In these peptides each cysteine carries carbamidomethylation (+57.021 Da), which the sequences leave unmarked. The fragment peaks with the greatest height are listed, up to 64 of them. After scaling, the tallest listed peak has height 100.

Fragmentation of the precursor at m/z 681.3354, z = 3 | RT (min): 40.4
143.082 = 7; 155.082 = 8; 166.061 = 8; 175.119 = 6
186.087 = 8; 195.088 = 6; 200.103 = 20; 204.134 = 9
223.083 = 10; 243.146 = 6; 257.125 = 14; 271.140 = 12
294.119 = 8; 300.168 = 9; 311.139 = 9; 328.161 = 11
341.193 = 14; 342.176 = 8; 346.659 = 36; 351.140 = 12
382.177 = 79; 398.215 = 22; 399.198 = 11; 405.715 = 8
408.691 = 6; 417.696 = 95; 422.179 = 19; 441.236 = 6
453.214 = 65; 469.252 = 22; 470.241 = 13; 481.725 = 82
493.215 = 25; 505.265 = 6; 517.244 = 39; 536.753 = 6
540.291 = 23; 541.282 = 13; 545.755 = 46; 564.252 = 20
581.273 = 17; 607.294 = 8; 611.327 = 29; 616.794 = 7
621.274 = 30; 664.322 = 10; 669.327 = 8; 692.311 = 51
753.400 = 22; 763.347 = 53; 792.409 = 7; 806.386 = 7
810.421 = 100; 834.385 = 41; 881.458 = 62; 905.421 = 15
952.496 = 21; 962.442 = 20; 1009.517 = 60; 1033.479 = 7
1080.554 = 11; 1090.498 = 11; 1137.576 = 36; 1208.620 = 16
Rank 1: no reliable match
Neutral mass: 2040.984 Da

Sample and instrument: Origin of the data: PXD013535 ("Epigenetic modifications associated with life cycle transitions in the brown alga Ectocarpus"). The material is from Ectocarpus siliculosus. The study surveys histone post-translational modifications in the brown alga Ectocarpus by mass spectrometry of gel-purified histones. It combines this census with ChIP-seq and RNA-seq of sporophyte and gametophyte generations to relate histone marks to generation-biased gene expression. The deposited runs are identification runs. Recorded for this sample: strain: Ec32; material: histones from isolated nuclei; extract: acid-extracted histones, SDS-PAGE gel band, protease digest. The digesting enzyme was trypsin. Instrument used: Q Exactive HF-X. Fragmentation used: HCD.